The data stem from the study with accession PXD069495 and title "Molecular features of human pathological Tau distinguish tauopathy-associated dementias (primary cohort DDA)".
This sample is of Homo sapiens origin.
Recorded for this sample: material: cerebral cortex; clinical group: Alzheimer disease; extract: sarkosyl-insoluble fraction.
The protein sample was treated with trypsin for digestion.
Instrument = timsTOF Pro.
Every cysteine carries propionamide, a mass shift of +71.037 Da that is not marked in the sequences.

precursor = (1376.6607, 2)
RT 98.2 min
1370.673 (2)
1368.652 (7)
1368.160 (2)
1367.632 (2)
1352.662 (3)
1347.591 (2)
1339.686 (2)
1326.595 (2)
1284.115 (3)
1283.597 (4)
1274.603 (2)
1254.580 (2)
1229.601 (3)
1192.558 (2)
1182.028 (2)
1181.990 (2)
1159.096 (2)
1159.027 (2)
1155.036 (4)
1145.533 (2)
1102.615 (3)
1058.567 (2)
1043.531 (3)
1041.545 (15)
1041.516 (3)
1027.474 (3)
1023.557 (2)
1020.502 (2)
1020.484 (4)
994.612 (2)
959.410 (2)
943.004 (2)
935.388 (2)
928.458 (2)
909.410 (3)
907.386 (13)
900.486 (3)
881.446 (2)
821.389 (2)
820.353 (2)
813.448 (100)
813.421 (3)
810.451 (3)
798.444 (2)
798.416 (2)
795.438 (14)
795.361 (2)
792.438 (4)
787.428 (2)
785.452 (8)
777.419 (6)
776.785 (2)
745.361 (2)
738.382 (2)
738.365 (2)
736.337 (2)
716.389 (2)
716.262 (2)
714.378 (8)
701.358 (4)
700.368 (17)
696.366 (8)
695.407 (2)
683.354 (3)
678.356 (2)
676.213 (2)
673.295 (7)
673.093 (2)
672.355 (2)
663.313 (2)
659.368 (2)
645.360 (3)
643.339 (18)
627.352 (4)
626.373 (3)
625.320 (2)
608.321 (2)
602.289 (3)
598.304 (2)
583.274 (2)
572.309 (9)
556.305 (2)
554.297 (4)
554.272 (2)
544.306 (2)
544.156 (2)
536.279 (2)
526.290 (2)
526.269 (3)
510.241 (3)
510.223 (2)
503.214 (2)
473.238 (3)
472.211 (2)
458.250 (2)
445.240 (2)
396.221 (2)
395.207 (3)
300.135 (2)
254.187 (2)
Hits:
1) VSTGVQAGIPMPCFTTALSFYDGYR (secure, 99%)
Mods: only the fixed ones | Chemical formula: C124H186N30O37S2 | Monoisotopic mass: 2751.3037 Da | Error: +1.2 ppm | Intensity explained: 54% | Backbone bonds with an ion: 14 of 24 | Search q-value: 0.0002 | Protein match: 6-phosphogluconate dehydrogenase, decarboxylating (PGD, P52209) | Position in protein: 410-434 | Organism: Homo sapiens | Precursor neutral mass: 2751.307 Da | Residues whose order the peaks leave open: V1-S2, T3-V5, P10-M11, P12-T15, T16-A17, G23-R25
Interpreted peaks:
y3 395.207
y4 510.223
a6 544.306
b6-18 554.297
b6 572.309
b7-18 625.320
b7 643.339
y5 673.295
b8 700.368
a9 785.452
b9-18 795.438
b9 813.448
y6 820.353
y7 907.386
y8 1020.484
b11 1041.545
y20^2+ 1155.036
y10 1192.558
y23-18^2+ 1274.603
y23^2+ 1283.597
precursor-18^2+ 1367.632
precursor-17^2+ 1368.160